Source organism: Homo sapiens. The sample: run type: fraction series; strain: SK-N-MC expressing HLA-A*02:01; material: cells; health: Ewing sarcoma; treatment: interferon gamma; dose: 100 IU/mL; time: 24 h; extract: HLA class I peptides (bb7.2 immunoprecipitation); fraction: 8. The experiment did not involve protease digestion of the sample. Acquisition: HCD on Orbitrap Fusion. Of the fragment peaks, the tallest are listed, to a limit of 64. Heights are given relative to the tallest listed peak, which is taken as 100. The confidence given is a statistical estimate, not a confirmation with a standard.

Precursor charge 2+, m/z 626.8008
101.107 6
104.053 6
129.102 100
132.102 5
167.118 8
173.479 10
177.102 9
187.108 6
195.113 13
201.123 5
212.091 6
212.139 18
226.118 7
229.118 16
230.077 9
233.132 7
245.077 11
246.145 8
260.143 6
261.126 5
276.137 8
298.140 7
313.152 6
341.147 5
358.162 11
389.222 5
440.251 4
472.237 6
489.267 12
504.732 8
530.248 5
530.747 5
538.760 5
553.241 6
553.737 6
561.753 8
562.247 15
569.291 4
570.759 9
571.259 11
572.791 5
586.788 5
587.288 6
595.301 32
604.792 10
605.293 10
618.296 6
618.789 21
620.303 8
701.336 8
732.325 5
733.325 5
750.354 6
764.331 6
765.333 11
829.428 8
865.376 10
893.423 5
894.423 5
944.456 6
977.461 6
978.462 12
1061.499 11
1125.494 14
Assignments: 132.10 = y1 | 246.15 = y2 | 489.27 = y4 | 620.30 = y5 | 977.46 = y8 | 276.14 = b2 | 389.22 = b3 | 764.33 = b6 | 229.12 = y2-NH3 | 472.24 = y4-NH3 | 732.33 = y6-NH3 | 212.14 = b2-CH4SO | 440.25 = b4-CH4SO | 569.29 = b5-CH4SO | 101.11 = a1 | 104.05 = imm(M)
Proposed sequence: KM[Oxidation]LDEMKDNL - very strong
Calculated mass: 1251.5839 Da
Precursor mass error: +2.5 ppm
Share of listed intensity explained: 20%
Organism: Homo sapiens
Precursor neutral mass: 1251.587 Da
Order taken from the database: K1-M2, D4-E5, K7-D8